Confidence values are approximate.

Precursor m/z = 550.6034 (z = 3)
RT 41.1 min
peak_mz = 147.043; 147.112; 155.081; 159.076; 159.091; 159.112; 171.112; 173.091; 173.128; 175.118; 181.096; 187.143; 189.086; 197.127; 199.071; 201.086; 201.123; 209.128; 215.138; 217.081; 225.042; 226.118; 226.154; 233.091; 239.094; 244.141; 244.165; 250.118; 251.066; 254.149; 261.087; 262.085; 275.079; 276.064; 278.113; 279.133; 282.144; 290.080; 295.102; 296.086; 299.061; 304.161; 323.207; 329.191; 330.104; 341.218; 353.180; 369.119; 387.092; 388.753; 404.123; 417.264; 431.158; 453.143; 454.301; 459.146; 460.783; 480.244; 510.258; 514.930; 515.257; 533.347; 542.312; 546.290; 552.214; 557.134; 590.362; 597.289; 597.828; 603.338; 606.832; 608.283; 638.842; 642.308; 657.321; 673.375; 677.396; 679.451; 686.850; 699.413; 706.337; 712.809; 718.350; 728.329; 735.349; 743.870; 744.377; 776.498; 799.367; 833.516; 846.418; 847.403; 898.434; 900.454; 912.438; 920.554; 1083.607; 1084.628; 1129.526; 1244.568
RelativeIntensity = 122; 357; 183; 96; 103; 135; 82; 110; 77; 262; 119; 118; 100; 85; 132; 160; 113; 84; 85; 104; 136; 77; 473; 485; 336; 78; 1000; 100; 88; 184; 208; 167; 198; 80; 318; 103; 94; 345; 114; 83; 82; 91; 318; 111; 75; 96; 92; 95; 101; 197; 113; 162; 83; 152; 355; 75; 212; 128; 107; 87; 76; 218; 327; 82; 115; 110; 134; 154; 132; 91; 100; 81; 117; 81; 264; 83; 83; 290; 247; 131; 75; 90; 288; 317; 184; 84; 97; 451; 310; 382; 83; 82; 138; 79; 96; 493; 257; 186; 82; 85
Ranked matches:
#1 YNC(cam)EYSGPPKPLPK (0.99)
Formula: C75H112N18O22S | Calculated mass: 1648.7919 Da | Precursor mass error: -2.2 ppm | Matched intensity: 42% | Bond coverage: 11 of 13 | From protein: NPC intracellular cholesterol transporter 1 (NPC1, O15118) | Residues: 40-53 | Protein's organism: Homo sapiens | Neutral mass: 1648.788 Da | Order taken from the database: P9-K10, P11-L12
Fragment ions:
ion	m/z
y1	147.112
y2-H2O	226.154
y2	244.165
a2	250.118
b2-NH3	261.087
b2	278.113
internal-PPK	323.207
y7^2+	388.753
internal-NC(cam)E	404.123
y8^2+	417.264
internal-C(cam)EY	453.143
y4	454.301
y9^2+	460.783
y10^2+	542.312
y11-H2O^2+	597.828
y11^2+	606.832
y6	679.451
y12^2+	686.850
y13-NH3^2+	735.349
y13^2+	743.870
y13^2+ M+1	744.377
y7	776.498
y8	833.516
y9	920.554
y10	1083.607
Likely interfering peptide: EAVAMESYAK (2+, m/z 549.76): b2 201.086, y5 597.289, y6 728.329, y7 799.367, y8 898.434

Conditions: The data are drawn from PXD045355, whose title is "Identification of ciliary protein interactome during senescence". This one is from Homo sapiens. Experimental condition: strain: RPTEC/TERT1; material: renal proximal tubular epithelial cells; genotype: APEX2 only; extract: streptavidin enrichment of biotinylated proteins. Enzyme used for proteolysis: trypsin. The instrument used was Q Exactive.